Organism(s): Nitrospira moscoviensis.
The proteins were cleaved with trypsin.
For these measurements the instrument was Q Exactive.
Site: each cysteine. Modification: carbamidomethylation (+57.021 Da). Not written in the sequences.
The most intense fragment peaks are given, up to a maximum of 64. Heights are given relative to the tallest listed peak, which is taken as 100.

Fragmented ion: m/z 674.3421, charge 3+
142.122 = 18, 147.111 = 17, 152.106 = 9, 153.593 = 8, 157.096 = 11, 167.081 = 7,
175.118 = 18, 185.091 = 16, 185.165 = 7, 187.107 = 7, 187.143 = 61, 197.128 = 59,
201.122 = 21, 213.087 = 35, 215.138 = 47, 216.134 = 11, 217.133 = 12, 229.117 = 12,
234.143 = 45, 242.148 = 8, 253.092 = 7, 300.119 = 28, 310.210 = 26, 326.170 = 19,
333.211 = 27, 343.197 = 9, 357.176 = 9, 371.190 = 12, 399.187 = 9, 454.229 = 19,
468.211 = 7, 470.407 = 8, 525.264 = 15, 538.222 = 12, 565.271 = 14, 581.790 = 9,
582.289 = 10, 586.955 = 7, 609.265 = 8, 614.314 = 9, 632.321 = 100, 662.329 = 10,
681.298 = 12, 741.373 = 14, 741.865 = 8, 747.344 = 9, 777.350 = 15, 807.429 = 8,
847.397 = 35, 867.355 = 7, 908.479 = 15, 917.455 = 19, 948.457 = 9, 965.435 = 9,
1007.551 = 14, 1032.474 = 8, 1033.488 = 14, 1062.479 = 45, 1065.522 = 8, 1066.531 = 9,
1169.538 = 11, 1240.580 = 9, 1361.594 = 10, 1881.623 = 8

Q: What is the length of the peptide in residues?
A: 19 residues.

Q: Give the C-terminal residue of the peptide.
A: That is lysine (K).

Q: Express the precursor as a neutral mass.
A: It comes to 2020.004 Da, via (m/z − 1.00728) × 3.

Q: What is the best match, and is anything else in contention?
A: LTIPDLQAHDGLDPSDVSK
Certainty: confident, 99%

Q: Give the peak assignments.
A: y1 (147.111); internal-PS-CO (157.096); internal-PS-H2O (167.081); internal-PS (185.091); internal-VS (187.107); a2 (187.143); b2-H2O (197.128); internal-DL-CO (201.122); internal-PD (213.087); b2 (215.138); y2-H2O (216.134); internal-DL (229.117); y2 (234.143); internal-LQ (242.148); internal-HD (253.092); internal-DPS (300.119); b3-H2O (310.210); internal-IPD (326.170); y3 (333.211); internal-DLQ (357.176); internal-PSDV (399.187); internal-PDLQ (454.229); internal-PDLQA (525.264); y16^3 (565.271); y6-H2O (614.314); y6 (632.321); y14^2 (741.373); y7 (747.344); y16^2 (847.397); y9 (917.455); y10 (1032.474); y11 (1169.538); y12 (1240.580)